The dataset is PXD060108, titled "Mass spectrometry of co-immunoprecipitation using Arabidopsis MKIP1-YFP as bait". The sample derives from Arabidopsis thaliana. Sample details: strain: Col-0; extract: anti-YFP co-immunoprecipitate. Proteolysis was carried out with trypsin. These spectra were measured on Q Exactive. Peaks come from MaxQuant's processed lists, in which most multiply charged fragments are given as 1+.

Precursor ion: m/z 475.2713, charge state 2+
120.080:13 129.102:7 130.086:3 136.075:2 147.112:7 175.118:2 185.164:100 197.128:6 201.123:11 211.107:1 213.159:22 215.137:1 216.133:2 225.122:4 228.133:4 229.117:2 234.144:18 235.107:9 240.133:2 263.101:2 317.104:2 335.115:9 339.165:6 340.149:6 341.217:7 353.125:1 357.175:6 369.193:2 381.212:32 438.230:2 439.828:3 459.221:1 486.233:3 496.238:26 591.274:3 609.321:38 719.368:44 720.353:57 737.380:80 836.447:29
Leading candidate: LVQLDFSK [almost certain, 99%]
Mods: none
Monoisotopic mass: 948.5280 Da
Error: +0.0 ppm
Cleavages seen: 7 of 7
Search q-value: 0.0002
Assigned peaks: 147.112 (y1), 234.144 (y2), 381.212 (y3), 496.238 (y4), 609.321 (y5), 737.380 (y6), 369.193 (y6²⁺), 836.447 (y7), 213.159 (b2), 341.217 (b3), 129.102 (y1-H2O), 130.086 (y1-NH3), 216.133 (y2-H2O), 719.368 (y6-H2O), 720.353 (y6-NH3), 185.164 (a2), 201.123 (int LD-CO), 228.133 (int VQ), 229.117 (int LD), 235.107 (int FS), 263.101 (int DF), 357.175 (int QLD), 120.080 (imm. F)